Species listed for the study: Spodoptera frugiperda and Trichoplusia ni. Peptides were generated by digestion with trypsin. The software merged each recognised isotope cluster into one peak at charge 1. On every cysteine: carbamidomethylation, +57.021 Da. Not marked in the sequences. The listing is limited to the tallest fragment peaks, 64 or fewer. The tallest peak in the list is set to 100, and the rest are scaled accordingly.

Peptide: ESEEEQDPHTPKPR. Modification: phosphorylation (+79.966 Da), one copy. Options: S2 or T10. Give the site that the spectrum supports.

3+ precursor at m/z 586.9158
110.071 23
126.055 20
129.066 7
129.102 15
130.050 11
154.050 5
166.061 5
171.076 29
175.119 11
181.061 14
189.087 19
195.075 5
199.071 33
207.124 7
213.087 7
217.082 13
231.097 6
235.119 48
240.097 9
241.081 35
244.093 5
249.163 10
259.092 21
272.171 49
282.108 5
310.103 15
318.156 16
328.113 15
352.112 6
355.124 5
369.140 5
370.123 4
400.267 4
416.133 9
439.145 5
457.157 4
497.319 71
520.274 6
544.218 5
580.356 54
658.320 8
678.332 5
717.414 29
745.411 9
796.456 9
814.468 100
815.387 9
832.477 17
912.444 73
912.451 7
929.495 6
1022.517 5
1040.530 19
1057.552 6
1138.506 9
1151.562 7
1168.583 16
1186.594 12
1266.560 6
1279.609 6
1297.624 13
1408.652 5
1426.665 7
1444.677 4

The site is T10: ESEEEQDPHT[+79.9663]PKPR. The observation of b2 at 217.082, y6 at 815.387 and y7 at 912.444 is consistent with T10 and inconsistent with S2.

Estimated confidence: confident, 99%
Matched peaks:
110.071: imm(H)
175.119: y1
189.087: a2
199.071: b2-H2O
207.124: internal PH-CO
213.087: internal DP
217.082: b2
231.097: internal EE-CO
235.119: internal PH
241.081: internal EE-H2O
244.093: internal QD
249.163: y4++
259.092: internal EE
272.171: y2
328.113: b3-H2O
400.267: y3
416.133: internal PHT[+79.9663]
457.157: b4-H2O
497.319: y4
580.356: y5-H3PO4
658.320: y11-H3PO4++
678.332: y5
717.414: y6-H3PO4
814.468: y7-H3PO4
815.387: y6
912.444: y7
929.495: y8-H3PO4
1057.552: y9-H3PO4
1138.506: y9-NH3
1186.594: y10-H3PO4
1266.560: y10-H2O
1444.677: y12-H3PO4